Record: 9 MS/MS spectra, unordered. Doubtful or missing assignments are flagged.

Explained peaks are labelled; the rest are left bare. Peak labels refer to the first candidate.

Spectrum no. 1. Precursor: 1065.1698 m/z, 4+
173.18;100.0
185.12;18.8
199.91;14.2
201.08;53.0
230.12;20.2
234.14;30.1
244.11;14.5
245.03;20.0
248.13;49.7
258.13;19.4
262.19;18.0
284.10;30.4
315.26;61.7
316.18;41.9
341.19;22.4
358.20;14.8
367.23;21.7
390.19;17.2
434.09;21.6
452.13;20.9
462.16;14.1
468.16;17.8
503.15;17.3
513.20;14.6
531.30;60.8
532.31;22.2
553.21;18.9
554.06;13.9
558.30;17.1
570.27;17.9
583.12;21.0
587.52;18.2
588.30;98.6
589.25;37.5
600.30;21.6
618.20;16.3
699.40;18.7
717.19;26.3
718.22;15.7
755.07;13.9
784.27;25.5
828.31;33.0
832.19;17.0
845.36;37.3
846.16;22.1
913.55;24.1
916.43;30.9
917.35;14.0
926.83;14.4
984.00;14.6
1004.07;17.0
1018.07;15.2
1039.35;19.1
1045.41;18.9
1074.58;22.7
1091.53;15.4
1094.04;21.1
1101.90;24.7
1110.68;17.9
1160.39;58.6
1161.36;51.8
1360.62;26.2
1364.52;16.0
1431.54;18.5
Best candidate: none found

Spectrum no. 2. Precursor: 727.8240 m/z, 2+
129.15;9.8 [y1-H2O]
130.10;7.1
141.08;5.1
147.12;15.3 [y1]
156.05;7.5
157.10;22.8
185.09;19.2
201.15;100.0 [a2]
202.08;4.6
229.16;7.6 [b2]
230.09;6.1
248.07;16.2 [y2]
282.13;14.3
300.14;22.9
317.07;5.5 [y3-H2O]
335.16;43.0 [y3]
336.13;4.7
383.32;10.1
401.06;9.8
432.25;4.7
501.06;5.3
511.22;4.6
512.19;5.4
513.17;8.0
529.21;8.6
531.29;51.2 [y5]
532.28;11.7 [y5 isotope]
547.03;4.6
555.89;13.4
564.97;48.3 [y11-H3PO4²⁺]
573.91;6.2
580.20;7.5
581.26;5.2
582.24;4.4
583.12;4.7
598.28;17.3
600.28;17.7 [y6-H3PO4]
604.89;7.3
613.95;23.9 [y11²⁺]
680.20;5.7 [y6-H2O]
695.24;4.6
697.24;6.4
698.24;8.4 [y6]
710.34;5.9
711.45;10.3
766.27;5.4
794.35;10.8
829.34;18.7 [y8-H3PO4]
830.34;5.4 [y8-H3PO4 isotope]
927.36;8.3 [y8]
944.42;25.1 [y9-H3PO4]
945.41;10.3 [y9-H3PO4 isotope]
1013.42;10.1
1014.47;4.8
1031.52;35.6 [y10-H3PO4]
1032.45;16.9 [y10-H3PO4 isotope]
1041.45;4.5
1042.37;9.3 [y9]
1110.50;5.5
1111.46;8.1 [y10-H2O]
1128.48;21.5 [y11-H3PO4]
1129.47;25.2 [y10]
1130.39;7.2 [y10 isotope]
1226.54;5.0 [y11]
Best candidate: DIPSDTQS(ph)PVSTK, secure, 99%
Modified residues: phosphorylation on S8 | Backbone bonds with an ion: 9 of 12

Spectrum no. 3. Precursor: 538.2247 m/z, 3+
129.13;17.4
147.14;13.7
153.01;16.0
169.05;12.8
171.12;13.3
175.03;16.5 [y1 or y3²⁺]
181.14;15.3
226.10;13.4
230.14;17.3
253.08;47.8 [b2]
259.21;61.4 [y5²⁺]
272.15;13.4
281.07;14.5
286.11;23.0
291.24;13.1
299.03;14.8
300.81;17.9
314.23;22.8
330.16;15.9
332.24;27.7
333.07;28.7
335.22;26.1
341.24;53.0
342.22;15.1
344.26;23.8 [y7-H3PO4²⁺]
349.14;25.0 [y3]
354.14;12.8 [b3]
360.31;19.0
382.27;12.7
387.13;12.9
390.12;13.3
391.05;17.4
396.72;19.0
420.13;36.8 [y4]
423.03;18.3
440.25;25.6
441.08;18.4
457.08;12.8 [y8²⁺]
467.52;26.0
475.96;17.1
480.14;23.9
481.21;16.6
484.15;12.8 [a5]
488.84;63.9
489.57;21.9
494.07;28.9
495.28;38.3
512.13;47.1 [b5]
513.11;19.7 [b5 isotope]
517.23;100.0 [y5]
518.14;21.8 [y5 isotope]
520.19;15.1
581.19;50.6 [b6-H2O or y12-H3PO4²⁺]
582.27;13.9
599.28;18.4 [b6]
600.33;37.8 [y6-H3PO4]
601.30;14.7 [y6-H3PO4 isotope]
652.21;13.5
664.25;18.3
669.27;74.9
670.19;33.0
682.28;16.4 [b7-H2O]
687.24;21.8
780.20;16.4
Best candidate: HDTSASTQST(ph)PASSR, favoured, 80% or HDTSASTQS(ph)TPASSR, outside chance, 15%
The site of the modification is ambiguous.

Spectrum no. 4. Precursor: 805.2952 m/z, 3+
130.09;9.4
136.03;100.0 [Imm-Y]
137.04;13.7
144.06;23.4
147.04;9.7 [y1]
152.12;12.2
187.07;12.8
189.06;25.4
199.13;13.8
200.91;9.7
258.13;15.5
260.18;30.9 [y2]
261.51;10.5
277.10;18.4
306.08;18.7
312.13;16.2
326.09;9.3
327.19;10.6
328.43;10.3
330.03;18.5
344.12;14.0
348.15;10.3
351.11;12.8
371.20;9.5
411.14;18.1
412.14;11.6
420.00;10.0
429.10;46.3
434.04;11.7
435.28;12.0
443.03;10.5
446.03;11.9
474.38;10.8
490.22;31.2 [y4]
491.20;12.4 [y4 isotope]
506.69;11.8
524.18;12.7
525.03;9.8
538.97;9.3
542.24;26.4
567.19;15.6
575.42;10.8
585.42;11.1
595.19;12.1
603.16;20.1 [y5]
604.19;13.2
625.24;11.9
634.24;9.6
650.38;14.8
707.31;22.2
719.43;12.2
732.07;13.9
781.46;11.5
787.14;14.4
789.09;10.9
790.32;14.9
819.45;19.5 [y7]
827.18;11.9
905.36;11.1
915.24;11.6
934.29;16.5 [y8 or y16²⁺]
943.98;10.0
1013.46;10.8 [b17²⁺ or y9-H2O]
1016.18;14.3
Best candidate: DT(ph)YSDRSGSS(ph)S(ph)PDSEITELK, outside chance, 30% or DTYS(ph)DRSGSS(ph)S(ph)PDSEITELK, outside chance, 20% or DTYSDRS(ph)GSS(ph)S(ph)PDSEITELK, outside chance, 10% or DTY(ph)SDRSGSS(ph)S(ph)PDSEITELK, outside chance, 5%
The site of the modification is ambiguous.

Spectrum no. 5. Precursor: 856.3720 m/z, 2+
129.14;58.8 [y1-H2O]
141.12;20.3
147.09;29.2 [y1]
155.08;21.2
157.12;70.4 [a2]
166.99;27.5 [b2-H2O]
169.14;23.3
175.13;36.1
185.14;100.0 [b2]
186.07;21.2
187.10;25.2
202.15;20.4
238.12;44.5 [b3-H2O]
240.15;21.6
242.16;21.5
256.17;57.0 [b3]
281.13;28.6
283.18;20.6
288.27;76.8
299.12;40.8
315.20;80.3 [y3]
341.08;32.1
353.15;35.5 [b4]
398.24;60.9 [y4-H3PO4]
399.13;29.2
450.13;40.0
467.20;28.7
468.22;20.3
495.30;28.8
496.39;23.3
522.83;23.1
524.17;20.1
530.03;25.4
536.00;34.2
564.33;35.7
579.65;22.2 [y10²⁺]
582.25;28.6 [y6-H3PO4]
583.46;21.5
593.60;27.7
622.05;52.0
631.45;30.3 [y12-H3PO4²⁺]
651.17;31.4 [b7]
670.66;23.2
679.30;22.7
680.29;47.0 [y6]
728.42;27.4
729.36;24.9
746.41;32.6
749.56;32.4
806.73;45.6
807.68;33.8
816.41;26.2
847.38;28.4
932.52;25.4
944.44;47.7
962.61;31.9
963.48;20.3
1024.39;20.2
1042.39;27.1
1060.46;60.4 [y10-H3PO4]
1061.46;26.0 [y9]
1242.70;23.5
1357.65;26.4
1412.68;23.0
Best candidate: SPAPSNPTLS(ph)PST(ph)PAK, probable, 90% or SPAPSNPT(ph)LSPST(ph)PAK, outside chance, 5%
The site of the modification is ambiguous.
Modified residues: phosphorylation on S10 and phosphorylation on T13 | Backbone bonds with an ion: 8 of 15

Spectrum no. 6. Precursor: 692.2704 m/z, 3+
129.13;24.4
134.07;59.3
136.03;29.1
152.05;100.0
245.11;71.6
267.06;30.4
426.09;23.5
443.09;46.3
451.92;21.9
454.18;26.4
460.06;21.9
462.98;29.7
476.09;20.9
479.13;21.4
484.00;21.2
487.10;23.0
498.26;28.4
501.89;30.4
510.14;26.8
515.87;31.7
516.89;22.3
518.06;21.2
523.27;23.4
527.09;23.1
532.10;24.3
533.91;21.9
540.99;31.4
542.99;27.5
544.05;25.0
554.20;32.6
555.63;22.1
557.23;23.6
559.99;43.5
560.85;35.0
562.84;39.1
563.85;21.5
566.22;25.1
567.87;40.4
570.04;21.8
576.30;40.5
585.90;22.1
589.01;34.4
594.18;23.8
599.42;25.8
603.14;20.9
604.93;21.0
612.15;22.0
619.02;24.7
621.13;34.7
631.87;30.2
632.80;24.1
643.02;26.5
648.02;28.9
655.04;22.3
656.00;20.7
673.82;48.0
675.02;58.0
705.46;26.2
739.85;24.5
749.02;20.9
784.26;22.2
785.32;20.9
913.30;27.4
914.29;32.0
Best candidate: no confident match

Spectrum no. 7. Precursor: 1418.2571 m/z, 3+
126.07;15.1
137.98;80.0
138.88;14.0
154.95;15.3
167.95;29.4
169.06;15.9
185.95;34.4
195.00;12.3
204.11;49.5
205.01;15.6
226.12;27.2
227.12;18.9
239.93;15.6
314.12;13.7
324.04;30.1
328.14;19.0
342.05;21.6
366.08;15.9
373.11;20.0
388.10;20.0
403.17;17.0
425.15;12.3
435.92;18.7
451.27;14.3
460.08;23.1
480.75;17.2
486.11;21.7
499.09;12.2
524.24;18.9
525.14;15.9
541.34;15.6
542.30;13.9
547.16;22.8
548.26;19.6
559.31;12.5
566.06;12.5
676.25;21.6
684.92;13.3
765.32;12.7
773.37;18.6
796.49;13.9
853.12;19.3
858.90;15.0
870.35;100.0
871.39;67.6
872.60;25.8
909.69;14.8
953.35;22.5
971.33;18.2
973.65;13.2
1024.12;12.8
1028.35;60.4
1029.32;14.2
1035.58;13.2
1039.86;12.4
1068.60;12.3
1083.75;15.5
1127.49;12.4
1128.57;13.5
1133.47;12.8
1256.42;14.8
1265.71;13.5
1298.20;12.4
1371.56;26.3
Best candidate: unidentified

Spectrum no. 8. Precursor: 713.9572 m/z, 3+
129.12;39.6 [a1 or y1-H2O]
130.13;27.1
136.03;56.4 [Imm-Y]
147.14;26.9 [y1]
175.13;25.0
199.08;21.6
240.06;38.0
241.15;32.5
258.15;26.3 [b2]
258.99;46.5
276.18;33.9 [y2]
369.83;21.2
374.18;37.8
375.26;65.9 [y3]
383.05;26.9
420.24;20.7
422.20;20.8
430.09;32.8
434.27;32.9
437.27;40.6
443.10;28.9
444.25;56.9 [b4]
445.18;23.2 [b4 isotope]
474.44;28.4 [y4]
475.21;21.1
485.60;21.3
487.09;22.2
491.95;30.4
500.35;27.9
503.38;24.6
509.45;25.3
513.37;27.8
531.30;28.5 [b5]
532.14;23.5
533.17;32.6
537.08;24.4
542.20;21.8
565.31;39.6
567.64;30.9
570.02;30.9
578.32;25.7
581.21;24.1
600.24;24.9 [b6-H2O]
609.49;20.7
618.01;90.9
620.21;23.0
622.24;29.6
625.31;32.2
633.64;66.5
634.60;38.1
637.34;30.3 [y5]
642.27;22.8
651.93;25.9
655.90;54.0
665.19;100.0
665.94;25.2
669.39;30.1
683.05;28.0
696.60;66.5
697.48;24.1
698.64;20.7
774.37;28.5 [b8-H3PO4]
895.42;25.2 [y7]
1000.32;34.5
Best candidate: RTADSSSS(ph)EDEEEYVVEK, uncertain, 40% or RTADSSS(ph)SEDEEEYVVEK, outside chance, 35% or RTADSS(ph)SSEDEEEYVVEK, outside chance, 15%
The site of the modification is ambiguous.

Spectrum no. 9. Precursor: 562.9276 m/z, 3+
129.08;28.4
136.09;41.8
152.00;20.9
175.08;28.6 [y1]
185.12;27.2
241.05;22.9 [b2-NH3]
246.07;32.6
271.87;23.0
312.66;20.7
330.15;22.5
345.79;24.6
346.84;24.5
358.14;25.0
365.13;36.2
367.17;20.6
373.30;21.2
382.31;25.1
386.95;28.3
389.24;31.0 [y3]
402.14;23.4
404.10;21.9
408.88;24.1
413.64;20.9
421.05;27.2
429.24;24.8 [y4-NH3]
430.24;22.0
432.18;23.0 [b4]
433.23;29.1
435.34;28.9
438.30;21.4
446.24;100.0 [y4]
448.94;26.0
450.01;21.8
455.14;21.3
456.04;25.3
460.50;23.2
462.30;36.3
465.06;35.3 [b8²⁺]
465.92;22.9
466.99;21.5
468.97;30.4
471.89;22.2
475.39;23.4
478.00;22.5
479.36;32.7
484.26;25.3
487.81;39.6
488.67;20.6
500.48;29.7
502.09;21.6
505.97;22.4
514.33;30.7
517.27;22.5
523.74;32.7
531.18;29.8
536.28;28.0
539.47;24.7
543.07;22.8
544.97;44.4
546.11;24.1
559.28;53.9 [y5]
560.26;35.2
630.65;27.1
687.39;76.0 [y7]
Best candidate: KESSNTDS(ph)AGALGTLR, uncertain, 50% or KESSNT(ph)DSAGALGTLR, outside chance, 25% or KES(ph)SNTDSAGALGTLR, outside chance, 10% or KESS(ph)NTDSAGALGTLR, outside chance, 10%
The site of the modification is ambiguous.

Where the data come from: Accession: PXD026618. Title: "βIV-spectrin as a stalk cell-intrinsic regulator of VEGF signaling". The biological material was derived from Mus musculus. The study asks how the cytoskeletal protein betaIV-spectrin regulates sprouting angiogenesis and VEGF receptor 2 signaling. Proteomes and phosphoproteomes of control and betaIV-spectrin knockdown (shRNA) mouse embryonic endothelial cells were compared by label-free LC-MS/MS. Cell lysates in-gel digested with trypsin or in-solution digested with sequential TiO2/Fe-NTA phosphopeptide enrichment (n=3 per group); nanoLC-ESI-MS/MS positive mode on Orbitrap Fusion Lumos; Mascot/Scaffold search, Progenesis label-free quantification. MS instrument: Orbitrap Fusion Lumos. Expect fragment mass errors of up to 0.5 m/z.